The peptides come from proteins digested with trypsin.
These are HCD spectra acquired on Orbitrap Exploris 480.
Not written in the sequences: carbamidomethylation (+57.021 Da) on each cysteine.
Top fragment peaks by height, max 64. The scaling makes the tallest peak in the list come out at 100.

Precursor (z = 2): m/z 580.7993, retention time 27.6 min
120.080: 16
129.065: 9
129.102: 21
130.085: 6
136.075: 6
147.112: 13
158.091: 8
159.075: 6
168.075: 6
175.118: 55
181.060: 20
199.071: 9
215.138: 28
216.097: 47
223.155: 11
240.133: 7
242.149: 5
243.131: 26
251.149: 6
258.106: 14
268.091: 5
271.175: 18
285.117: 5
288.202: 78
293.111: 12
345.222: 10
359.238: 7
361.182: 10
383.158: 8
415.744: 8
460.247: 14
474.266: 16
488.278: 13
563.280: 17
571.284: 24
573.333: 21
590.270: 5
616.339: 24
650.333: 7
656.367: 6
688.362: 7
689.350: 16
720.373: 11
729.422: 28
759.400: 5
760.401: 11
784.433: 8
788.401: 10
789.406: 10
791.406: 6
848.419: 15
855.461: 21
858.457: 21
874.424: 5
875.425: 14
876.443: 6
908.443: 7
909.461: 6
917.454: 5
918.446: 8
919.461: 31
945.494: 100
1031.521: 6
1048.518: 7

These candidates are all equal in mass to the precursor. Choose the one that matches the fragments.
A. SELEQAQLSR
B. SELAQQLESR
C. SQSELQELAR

The answer is C. Matched b and y ion counts: 1 for A, 2 for B and 8 for C.

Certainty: secure
Ions assigned:
  945.49 y8
  175.12 y1
  216.10 b2
  729.42 y6
  616.34 y5
  858.46 y7
  488.28 y4
  199.07 b2-NH3
  158.09 y1-NH3
  359.24 y3
  285.12 b3-H2O